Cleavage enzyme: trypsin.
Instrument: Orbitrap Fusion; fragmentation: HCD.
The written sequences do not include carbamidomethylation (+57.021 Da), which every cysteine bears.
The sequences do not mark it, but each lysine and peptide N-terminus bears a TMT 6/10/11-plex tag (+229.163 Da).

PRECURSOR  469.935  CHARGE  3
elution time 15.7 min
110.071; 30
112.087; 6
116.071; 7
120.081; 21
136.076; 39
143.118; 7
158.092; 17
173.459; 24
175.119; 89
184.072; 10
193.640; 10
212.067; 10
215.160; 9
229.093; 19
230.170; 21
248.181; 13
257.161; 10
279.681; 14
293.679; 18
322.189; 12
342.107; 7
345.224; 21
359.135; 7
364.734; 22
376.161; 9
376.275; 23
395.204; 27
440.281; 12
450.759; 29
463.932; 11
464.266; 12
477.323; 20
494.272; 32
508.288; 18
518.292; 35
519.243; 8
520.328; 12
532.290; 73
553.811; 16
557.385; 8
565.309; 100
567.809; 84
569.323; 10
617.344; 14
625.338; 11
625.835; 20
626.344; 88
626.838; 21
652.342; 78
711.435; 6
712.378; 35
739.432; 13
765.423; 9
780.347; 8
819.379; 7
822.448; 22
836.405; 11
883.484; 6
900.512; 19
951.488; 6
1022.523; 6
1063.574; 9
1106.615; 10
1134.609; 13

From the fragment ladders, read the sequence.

Precursor neutral mass is 1406.783 Da (m/z 469.935, charge state 3+).

y series from the C-terminal end, starting value H2O + H+ (19.018):
y1 175.119: +156.101 = R
y3 345.224: +170.105 = a mass that would fit A + V, or G + L/I
y4 508.288: +163.064 = Y
y5 565.309: +57.021 = G
y6 652.342: +87.033 = S
y7 765.423: +113.081 = L/I
y8 822.448: +57.025 = G
y9 951.488: +129.040 = E
y10 1022.523: +71.035 = A
From the end of the y ladder to the whole peptide (MH+): 385.27 = R with the terminal +229.16

Reading from the N-terminal end, the b series starts at a proton (1.007):
b(n) 900.512: +899.505 = a stretch that the mass alone does not identify
b(n) 1063.574: +163.062 = Y
b(n) 1134.609: +71.035 = A
The whole peptide (MH+ - H2O) lies 255.17 above the last b ion, matching a mass that would fit R + V

Joining the ladders at b 1134.609 and y 175.119: 99.07 = V

Match: RAEGLSGYAVR, calculated mass 1406.783 Da. The steps do not tell L from I, so the letters chosen there are not shown by the ladders.

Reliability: 99%
Fragment assignments:
ion	m/z
y5+	565.31
y1+	175.12
b4-NH3+	626.34
b9++	567.81
y6+	652.34
b8++	532.29
Y immonium	136.08
b7++	450.76
y8+	822.45
y3+	345.22
whole tag	230.17
b7+	900.51
y4+	508.29
b3++	293.68
y1-NH3+	158.09
b10++	617.34
b5-NH3+	739.43
b9+	1134.61
b4++	322.19
b2-NH3+	440.28
precursor-H2O+++ iso1	464.27
precursor-H2O+++	463.93
b3-NH3+	569.32
a9+	1106.62
b1++	193.64
y2-NH3+	257.16
b8+	1063.57
y7+	765.42
b7-NH3+	883.48
y9+	951.49
y10+	1022.52
R-NH3 immonium	112.09